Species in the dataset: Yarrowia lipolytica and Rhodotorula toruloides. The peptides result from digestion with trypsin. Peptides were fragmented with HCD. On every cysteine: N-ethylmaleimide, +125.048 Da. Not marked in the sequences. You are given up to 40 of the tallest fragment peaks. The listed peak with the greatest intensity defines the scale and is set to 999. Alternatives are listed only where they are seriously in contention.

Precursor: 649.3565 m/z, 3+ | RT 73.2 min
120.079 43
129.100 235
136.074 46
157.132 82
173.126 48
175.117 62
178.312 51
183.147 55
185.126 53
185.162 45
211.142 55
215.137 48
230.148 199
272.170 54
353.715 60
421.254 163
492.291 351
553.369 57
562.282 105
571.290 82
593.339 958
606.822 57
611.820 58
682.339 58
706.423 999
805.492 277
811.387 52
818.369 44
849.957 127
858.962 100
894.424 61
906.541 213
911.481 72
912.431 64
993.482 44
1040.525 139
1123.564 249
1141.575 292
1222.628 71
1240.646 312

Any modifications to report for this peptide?
Negative.

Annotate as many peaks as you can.
175.117: y1 +R
421.254: y3 +FV
492.291: y4 +A
593.339: y5 +T
706.423: y6 +I
353.715: y6++
805.492: y7 +V
906.541: y8 +T
858.962: y15++
230.148: b2 +TK
553.369: b5 +PII
911.481: b8 +END
1040.525: b9 +E
1141.575: b10 +T
571.290: b10++
1240.646: b11 +V
849.957: y15-H2O++
1123.564: b10-H2O
562.282: b10-H2O++
1222.628: b11-H2O
611.820: b11-H2O++
183.147: PI-CO internal
211.142: PI internal
215.137: IT internal
682.339: PIIEND internal
120.079: immonium F

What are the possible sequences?
1. TKPIIENDETVITAFVR, probability 99%